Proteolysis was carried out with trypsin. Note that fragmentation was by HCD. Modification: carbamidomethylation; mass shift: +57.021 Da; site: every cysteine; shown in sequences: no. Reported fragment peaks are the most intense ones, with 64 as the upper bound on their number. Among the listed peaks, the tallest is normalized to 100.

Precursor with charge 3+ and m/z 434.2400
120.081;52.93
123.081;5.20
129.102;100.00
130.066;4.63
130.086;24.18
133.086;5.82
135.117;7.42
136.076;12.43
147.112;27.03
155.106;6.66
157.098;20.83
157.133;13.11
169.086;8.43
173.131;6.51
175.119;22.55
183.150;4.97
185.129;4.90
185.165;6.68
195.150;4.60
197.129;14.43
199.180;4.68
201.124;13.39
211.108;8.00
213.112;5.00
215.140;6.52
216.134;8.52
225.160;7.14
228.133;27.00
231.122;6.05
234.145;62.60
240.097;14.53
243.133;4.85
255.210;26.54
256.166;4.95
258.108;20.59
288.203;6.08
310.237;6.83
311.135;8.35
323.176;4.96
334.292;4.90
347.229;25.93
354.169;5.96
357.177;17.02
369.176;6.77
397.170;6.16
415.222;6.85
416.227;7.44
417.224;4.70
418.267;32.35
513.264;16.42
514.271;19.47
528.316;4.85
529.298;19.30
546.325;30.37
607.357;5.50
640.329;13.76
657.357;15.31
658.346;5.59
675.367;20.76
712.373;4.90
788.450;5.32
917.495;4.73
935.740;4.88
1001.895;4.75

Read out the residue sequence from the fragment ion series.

The uncharged mass of the precursor at m/z 434.2400 (3+) is 1299.698 Da.

y-ion series, C-terminus onward, starting at 19.018 (water plus a proton):
y1 147.112: +128.094 = K
y2 234.145: +87.033 = S
y3 347.229: +113.084 = L/I
y4 418.267: +71.038 = A
y5 546.325: +128.058 = Q
y6 675.367: +129.042 = possibly E
y7 788.450: +113.083 = L/I
y8 917.495: +129.045 = E
MH+ minus the last y ion: 383.21 = unidentified residues

b ladder (N-terminus first), start = proton (1.007):
b 157.098: +156.091 = a gap that could be R, or G + V
b 256.166: +99.068 = V
b 513.264: +257.098 = a gap that could be A + W, or C(+57.02) + P, or E + Q

The complement of y 917.495 lies 128.05 from b 256.166: Q

These steps get as far as [156.091 Da]VQEL[129.042 Da]QALSK, leaving the gaps open. Any L could be I.

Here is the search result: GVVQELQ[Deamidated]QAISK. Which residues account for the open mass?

The gap of 156.091 is GV, calculated 156.090.
The gap of 129.042 is Q[Deamidated], calculated 129.043.
Total: 1299.703 Da calculated, 1299.698 Da from the precursor.

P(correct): 99%
Fragment matches: 129.102: a(2) | 130.086: y(1)-NH3 | 147.112: y(1) | 157.098: b(2) | 157.133: internal-AI-CO | 185.129: internal-AI | 201.124: y(4)-NH3²⁺ | 215.140: internal-EL-CO | 216.134: y(2)-H2O | 228.133: internal-VQ | 234.145: y(2) | 240.097: internal-QE-H2O | 243.133: internal-EL | 256.166: b(3) | 258.108: internal-QE | 347.229: y(3) | 357.177: internal-VQE | 418.267: y(4) | 513.264: b(5) | 514.271: y(9)-H2O²⁺ | 528.316: y(5)-H2O | 529.298: y(5)-NH3 | 546.325: y(5) | 657.357: y(6)-H2O | 658.346: y(6)-NH3 | 675.367: y(6) | 788.450: y(7) | 917.495: y(8)